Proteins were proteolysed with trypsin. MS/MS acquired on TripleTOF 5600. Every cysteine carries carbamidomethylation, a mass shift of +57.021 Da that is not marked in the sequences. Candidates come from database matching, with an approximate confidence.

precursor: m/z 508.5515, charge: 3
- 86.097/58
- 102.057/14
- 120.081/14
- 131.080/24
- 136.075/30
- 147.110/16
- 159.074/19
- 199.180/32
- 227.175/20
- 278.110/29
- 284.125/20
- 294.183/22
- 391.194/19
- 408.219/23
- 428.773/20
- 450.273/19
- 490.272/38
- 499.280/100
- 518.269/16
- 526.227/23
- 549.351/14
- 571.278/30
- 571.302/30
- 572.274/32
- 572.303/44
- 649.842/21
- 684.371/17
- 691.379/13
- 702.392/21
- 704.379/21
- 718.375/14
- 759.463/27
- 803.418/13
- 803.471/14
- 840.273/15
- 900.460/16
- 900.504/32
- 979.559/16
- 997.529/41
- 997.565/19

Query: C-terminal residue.
The residue is lysine (K).

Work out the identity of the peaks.
147.11 is y(1) +K; 294.18 is y(2) +F; 408.22 is y(3) +N; 571.28 is y(4) +Y; 684.37 is y(5) +I; 159.07 is b(2) +SA; 840.27 is b(7); 391.19 is y(3)-NH3; 131.08 is a(2); 86.10 is imm. L/I; 120.08 is imm. F; 136.08 is imm. Y

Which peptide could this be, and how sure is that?
SADCYNEIYNFK
Conf.: confident, 99%

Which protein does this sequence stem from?
Transmembrane protein 87A (TMEM87A, Q8NBN3), residues 86 to 97.

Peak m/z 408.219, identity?
m/z 408.219 is identified as y(3), representing the last 3 residues (NFK), charge 1+.

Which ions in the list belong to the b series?
b2 and b7.

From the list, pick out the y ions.
y1, y2, y3, y4 and y5.